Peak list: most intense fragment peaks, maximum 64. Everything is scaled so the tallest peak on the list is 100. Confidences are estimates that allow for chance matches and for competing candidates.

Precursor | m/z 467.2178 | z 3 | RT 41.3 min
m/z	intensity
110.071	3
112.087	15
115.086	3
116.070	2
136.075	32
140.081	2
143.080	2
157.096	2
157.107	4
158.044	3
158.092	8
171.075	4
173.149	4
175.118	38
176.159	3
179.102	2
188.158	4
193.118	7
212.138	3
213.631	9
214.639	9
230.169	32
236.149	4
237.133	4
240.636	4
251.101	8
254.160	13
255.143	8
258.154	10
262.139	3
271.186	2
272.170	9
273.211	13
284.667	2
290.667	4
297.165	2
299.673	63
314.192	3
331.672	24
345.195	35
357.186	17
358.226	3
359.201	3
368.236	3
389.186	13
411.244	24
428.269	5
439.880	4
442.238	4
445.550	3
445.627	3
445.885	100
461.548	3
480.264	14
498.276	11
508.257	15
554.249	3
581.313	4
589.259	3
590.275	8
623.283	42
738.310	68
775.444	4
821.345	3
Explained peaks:
y1 +R	175.118
y3 +PR	428.269
y3++	214.639
y4++ +S	258.154
y5++ +M[Oxidation]	331.672
y6++ +D	389.186
b1 +[TMT6plex]-D	345.195
b2 +Y	508.257
b3 +D	623.283
b4 +D	738.310
y1-H2O	157.107
y1-NH3	158.092
y2-NH3	314.192
y3-NH3	411.244
y4-NH3	498.276
y5-CH4SO++	299.673
y6-CH4SO++	357.186
b5-CH4SO	821.345
a2	480.264
prec-CH4SO+++	445.885
int. PR	254.160
immonium R-NH3	112.087
immonium Y	136.075
whole tag	230.169
Best match: [TMT6plex]-DYDDM[Oxidation]SPRR (very high)
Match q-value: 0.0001
Stretches of unproven order: P7-R8

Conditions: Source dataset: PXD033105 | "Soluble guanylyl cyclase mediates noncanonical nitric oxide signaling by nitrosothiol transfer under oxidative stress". Species listed for the study: Mus musculus and Rattus norvegicus. Enzyme: trypsin. The spectra were recorded on Q Exactive HF.